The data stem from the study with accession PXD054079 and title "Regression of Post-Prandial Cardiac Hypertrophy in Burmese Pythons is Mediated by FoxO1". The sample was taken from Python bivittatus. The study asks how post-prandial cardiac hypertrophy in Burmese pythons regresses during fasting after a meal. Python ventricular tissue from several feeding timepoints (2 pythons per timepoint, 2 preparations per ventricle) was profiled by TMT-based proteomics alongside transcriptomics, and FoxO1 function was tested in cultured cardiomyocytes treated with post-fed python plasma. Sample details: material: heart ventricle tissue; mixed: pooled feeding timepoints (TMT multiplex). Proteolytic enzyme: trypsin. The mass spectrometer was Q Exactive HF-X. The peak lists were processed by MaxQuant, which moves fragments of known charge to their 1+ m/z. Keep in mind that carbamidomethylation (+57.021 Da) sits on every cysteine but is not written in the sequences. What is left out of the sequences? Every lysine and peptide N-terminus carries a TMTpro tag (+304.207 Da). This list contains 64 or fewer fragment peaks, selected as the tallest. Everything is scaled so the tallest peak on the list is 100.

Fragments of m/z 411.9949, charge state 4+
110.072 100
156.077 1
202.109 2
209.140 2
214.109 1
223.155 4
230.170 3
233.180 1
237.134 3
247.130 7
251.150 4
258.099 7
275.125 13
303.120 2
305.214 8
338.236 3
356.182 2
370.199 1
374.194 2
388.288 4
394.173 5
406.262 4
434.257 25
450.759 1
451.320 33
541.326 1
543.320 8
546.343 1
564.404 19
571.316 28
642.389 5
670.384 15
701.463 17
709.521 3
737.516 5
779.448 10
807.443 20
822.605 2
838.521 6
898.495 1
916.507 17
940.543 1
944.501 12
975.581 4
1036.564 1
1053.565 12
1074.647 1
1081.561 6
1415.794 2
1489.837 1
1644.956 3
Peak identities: 451.320 [y1 +K], 564.404 [y2 +L], 701.463 [y3 +H], 838.521 [y4 +H], 975.581 [y5 +H], 1074.647 [y6 +V], 434.257 [b1 +E], 571.316 [b2 +H], 670.384 [b3 +V], 807.443 [b4 +H], 944.501 [b5 +H], 1081.561 [b6 +H], 406.262 [a1], 543.320 [a2], 642.389 [a3], 779.448 [a4], 916.507 [a5], 1053.565 [a6], 1644.956 [prec], 209.140 [int. HV-CO], 223.155 [int. HL-CO], 237.134 [int. HV], 247.130 [int. HH-CO], 251.150 [int. HL], 275.125 [int. HH], 374.194 [int. HVH], 110.072 [H immonium], 305.214 [cleaved tag]
Ranking:
1. EHVHHHLK 99%
Modified residues: only the fixed ones
Calculated mass: 1643.9505 Da
Bonds covered: 7 of 7
Protein match: peptidyl-tRNA hydrolase (PTRHD1, A0A9F2WA24)
Observed mass: 1643.950 Da
Order taken from the database: none